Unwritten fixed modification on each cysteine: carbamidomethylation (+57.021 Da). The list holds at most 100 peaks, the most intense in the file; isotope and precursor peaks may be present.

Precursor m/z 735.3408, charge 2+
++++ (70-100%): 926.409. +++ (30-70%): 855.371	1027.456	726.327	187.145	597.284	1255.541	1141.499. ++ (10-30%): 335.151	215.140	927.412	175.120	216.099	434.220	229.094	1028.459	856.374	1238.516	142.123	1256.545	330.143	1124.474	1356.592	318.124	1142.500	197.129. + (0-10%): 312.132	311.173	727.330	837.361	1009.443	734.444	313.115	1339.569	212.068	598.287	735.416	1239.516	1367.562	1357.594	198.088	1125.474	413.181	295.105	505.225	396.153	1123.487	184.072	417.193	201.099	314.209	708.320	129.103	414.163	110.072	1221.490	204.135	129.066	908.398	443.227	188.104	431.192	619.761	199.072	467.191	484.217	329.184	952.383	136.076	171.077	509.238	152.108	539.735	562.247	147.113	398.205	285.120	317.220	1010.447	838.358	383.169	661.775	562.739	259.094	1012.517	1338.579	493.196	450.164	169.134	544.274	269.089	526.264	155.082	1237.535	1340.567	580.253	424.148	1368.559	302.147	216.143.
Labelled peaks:
mz,ion
175.120,y1 +R
335.151,y2 +C
434.220,y3 +V
597.284,y4 +Y
726.327,y5 +E
855.371,y6 +E
926.409,y7 +A
1027.456,y8 +T
1141.499,y9 +N
1255.541,y10 +N
1356.592,y11 +T
215.140,b2 +IT
329.184,b3 +N
443.227,b4 +N
544.274,b5 +T
318.124,y2-NH3
417.193,y3-NH3
580.253,y4-NH3
708.320,y5-H2O
837.361,y6-H2O
908.398,y7-H2O
1009.443,y8-H2O
505.225,y8-H2O(2+)
1123.487,y9-H2O
1124.474,y9-NH3
562.247,y9-H2O(2+)
562.739,y9-NH3(2+)
1237.535,y10-H2O
1238.516,y10-NH3
619.761,y10-NH3(2+)
1338.579,y11-H2O
1339.569,y11-NH3
197.129,b2-H2O
311.173,b3-H2O
526.264,b5-H2O
187.145,a2
188.104,internal-TN-CO
198.088,internal-TN-H2O
201.099,internal-NN-CO
216.099,internal-TN
229.094,internal-NN
259.094,internal-EE
312.132,internal-TNN-H2O
330.143,internal-TNN
431.192,internal-TNNT
493.196,internal-AEEY
136.076,immonium Y
216.143,b2 M+1
598.287,y4 M+1
727.330,y5 M+1
838.358,y6-H2O M+1
856.374,y6 M+1
927.412,y7 M+1
1010.447,y8-H2O M+1
1028.459,y8 M+1
1125.474,y9-NH3 M+1
1142.500,y9 M+1
1239.516,y10-NH3 M+1
1256.545,y10 M+1
1340.567,y11-NH3 M+1
1357.594,y11 M+1
Possible sequences:
* ITNNTAEEYVCR	almost certain
Chemical formula: C60H96N18O23S
Mass error: +3.7 ppm
Intensity explained: 85%
Stretches of unproven order: none

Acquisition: Sample organism: Homo sapiens. Sample conditions: clinical group: histologically normal; time: adult; material: heart; extract: basic reversed-phase peptide fractionation; method: basic reversed-phase fractionation, LTQ Orbitrap Velos; fraction: 25. The experiment used HCD for fragmentation.